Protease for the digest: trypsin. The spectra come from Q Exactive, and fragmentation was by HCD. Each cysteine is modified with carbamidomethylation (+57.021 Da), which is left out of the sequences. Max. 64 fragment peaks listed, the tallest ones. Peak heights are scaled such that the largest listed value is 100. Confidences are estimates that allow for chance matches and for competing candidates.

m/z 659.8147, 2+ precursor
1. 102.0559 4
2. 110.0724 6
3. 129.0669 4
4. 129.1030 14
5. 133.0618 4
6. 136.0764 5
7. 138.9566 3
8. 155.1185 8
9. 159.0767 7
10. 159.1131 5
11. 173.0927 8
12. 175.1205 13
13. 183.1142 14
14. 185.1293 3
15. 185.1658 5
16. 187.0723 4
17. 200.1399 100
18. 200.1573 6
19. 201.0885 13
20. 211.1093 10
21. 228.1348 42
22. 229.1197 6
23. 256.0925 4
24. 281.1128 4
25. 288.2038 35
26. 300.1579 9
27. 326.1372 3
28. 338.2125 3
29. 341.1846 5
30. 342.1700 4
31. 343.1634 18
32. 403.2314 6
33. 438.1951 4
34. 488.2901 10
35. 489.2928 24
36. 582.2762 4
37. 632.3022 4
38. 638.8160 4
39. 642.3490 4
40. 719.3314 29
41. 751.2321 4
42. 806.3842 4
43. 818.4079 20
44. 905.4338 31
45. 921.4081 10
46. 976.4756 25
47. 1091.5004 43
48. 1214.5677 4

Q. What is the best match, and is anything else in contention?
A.
1. NLDASVSNDDLR, 99%

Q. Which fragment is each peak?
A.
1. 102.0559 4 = n/a
2. 110.0724 6 = n/a
3. 129.0669 4 = n/a
4. 129.1030 14 = n/a
5. 133.0618 4 = n/a
6. 136.0764 5 = n/a
7. 138.9566 3 = n/a
8. 155.1185 8 = n/a
9. 159.0767 7 = internal AS
10. 159.1131 5 = n/a
11. 173.0927 8 = n/a
12. 175.1205 13 = y1
13. 183.1142 14 = n/a
14. 185.1293 3 = n/a
15. 185.1658 5 = n/a
16. 187.0723 4 = internal DA
17. 200.1399 100 = a2
18. 200.1573 6 = n/a
19. 201.0885 13 = n/a
20. 211.1093 10 = b2-NH3
21. 228.1348 42 = b2
22. 229.1197 6 = internal LD
23. 256.0925 4 = n/a
24. 281.1128 4 = n/a
25. 288.2038 35 = y2
26. 300.1579 9 = internal LDA
27. 326.1372 3 = b3-NH3
28. 338.2125 3 = n/a
29. 341.1846 5 = n/a
30. 342.1700 4 = n/a
31. 343.1634 18 = b3
32. 403.2314 6 = y3
33. 438.1951 4 = n/a
34. 488.2901 10 = n/a
35. 489.2928 24 = n/a
36. 582.2762 4 = n/a
37. 632.3022 4 = y5
38. 638.8160 4 = n/a
39. 642.3490 4 = n/a
40. 719.3314 29 = y6
41. 751.2321 4 = n/a
42. 806.3842 4 = n/a
43. 818.4079 20 = y7
44. 905.4338 31 = y8
45. 921.4081 10 = n/a
46. 976.4756 25 = y9
47. 1091.5004 43 = y10
48. 1214.5677 4 = n/a

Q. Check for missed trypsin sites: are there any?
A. It has none.

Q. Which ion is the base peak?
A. The ion a2 gives the peak at m/z 200.1399; it corresponds to the first 2 residues (NL), charge 1+, minus CO.